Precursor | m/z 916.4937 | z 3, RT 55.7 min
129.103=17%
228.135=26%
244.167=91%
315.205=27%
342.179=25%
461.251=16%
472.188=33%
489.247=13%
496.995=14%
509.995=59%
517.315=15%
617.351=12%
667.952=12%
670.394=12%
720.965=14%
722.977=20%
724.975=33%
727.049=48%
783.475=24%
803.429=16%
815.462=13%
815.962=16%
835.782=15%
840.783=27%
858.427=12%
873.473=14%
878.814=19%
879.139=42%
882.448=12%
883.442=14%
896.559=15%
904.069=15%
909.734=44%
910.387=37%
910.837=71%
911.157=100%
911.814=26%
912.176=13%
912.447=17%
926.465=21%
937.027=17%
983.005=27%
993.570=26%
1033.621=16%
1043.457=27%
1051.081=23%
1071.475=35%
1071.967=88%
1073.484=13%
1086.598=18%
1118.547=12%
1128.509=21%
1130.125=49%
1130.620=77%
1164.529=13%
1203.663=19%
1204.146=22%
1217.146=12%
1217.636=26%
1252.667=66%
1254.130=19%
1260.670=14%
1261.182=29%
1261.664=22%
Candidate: INNFSADIKDSKAYFHLLNQIAPK
Match confidence: very high
Backbone bonds with an ion: 14 of 23
Source protein: Plastin-3 (PLS3, P13797)
Location: 289-312
Protein's organism: Homo sapiens
Neutral mass: 2746.459 Da
Order not shown by the fragments: I1-N2, K9-D10, S11-F15, N19-I21, P23-K24
Ion assignments:
mz,ion
244.17,y2 +PK
315.21,y3 +A
670.39,y6 +NQI
783.48,y7 +L
896.56,y8 +L
1033.62,y9 +H
517.32,y9(2+)
815.46,y14(2+)
937.03,y16(2+) +KD
993.57,y17(2+) +I
1051.08,y18(2+) +D
1086.60,y19(2+) +A
1130.13,y20(2+) +S
1203.66,y21(2+) +F
1260.67,y22(2+) +N
840.78,y22(3+)
228.14,b2 +IN
342.18,b3 +N
489.25,b4 +F
1118.55,b10
926.47,b16(2+)
983.01,b17(2+) +L
1217.15,b21(2+)
1252.67,b22(2+) +A
129.10,y1-H2O
461.25,a4
815.96,y14(2+) iso1
1130.62,y20(2+) iso1
1261.18,y22(2+) iso1

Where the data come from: Taxon: Homo sapiens. Protease: trypsin. Tandem mass spectra were obtained by HCD.